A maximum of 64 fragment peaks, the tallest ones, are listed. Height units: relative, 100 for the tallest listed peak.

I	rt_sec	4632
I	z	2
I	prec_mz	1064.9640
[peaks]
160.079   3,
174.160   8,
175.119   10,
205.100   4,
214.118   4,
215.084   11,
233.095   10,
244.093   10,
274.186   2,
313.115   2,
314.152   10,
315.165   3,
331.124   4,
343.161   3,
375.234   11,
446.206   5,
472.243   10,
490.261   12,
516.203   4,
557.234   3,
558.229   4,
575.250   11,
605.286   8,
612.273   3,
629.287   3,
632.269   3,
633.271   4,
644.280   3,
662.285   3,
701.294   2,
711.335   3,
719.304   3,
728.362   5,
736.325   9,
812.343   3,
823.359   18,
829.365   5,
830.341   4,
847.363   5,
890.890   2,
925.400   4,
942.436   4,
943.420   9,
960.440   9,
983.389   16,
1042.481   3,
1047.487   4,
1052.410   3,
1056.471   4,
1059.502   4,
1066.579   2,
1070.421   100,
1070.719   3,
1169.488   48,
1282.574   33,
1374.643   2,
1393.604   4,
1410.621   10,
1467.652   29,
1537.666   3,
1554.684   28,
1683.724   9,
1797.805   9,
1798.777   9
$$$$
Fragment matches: 175.119 y1+ +R, 274.186 y2+ +V, 375.234 y3+ +T, 490.261 y4+ +D, 605.286 y5+ +D, 736.325 y6+ +M, 823.359 y7+ +S, 983.389 y8+ +C[Carbamidomethyl], 1070.421 y9+ +S, 1169.488 y10+ +V, 1282.574 y11+ +L, 1410.621 y12+ +Q, 1467.652 y13+ +G, 1554.684 y14+ +S, 1683.724 y15+ +E, 233.095 b2+ +MT, 446.206 b4+ +VN, 575.250 b5+ +E, 662.285 b6+ +S, 719.304 b7+ +G, 847.363 b8+ +Q, 960.440 b9+ +L, 1059.502 b10+ +V, 1393.604 b13+ +SC[Carbamidomethyl]S, 1052.410 y9-H2O+, 633.271 y11-NH3++, 1537.666 y14-NH3+, 215.084 b2-H2O+, 314.152 b3-H2O+, 557.234 b5-H2O+, 701.294 b7-H2O+, 830.341 b8-NH3+, 942.436 b9-H2O+, 943.420 b9-NH3+, 1042.481 b10-NH3+, 205.100 a2+, 214.118 internal-VN, 244.093 internal-NE, 313.115 internal-NES-H2O, 315.165 internal-TVN, 331.124 internal-NES, 343.161 internal-VNE
Putative IDs:
1. MTVNESGQLVSC[Carbamidomethyl]SMDDTVR - near certain, 99%
Modified residues: carbamidomethylation on C12 | Molecular formula: C83H141N25O34S3 | Precursor mass error: -4.7 ppm | Matched intensity: 83% | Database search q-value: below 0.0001 | Neutral mass: 2127.913 Da | Order not fixed by the main ion series: M1-T2, V3-N4

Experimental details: Organism(s): Cricetulus griseus. Experimental condition: strain: CHO-K1 (monoclonal antibody producing); material: cells; medium: SFM-II; treatment: temperature shift to 31 °C. Digestion: trypsin. Instrument used: Orbitrap Eclipse. Fragmentation used: HCD.